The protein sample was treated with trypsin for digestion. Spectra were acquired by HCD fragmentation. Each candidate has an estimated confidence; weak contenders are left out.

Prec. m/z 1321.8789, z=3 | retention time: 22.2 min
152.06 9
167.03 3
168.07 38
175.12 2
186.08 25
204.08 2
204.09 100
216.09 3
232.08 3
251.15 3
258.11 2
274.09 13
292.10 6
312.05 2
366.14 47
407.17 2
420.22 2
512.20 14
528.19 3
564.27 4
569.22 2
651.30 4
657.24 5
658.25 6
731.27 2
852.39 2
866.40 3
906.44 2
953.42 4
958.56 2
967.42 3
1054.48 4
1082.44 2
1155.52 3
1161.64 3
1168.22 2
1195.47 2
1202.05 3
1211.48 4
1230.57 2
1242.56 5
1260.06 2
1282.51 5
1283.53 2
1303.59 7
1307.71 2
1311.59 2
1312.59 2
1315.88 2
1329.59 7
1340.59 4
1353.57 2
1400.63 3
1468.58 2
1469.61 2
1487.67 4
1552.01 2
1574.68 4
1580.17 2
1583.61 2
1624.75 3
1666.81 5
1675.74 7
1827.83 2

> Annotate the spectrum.
175.12 y1; 420.22 y4; 564.27 y6; 651.30 y7; 866.40 y9; 953.42 y10; 1054.48 y11; 1155.52 y12; 1242.56 y13; 1329.59 y14; 1400.63 y15; 1487.67 y16; 1574.68 y17; 1675.74 y18; 251.15 b2; 852.39 b8; 967.42 b9; 1082.44 b10; 1211.48 b11; 1282.51 b12; 1353.57 b13; 1468.58 b14; 1583.61 b15; 1195.47 b23^2+; 1311.59 y14-H2O; 1315.88 prec-H2O^3+; 258.11 int(AAD); 1312.59 y14-H2O iso1

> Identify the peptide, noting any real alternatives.
#1 LHSAEQDADDEAADDTDDTSSVTSSASSTTSSQSGSGTSR, probability 0.99

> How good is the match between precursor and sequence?
A theoretical m/z of 1321.8782 puts the error at +0.5 ppm.